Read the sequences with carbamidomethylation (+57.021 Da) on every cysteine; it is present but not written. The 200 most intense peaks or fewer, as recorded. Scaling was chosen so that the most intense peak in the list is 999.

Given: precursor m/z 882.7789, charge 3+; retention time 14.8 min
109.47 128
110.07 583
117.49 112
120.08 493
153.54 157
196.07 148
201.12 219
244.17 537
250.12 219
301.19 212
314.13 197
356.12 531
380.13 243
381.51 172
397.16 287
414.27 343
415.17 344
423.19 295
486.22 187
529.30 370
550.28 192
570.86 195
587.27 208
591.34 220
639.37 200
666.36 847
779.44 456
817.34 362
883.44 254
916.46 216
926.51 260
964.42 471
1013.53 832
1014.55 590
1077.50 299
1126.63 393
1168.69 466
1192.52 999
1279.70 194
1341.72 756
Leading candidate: NYHATTEFLDISQLSFIHDLGPK
P(correct): 99%
Mods: none; Elemental formula: C121H180N30O37; Calculated mass: 2645.3126 Da; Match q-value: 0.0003; Precursor neutral mass: 2645.315 Da; Stretches of unproven order: N1-H3, T6-E7, S12-Q13, P22-K23
Labelled peaks:
Imm-H 110.07
Imm-F 120.08
int(IS) 201.12
y2 244.17
a2 250.12
y3 301.19
b3-H2O 397.16
y4 414.27
b3 415.17
b4 486.22
y5 529.30
b5 587.27
y6 666.36
y7 779.44
b7 817.34
y8 926.51
b8 964.42
y9 1013.53
b9 1077.50
y10 1126.63
b10 1192.52
y12 1341.72

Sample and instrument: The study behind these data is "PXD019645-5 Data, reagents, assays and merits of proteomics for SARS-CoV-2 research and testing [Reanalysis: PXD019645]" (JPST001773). Protease for the digest: trypsin. Instrument for these spectra: Orbitrap Fusion Lumos.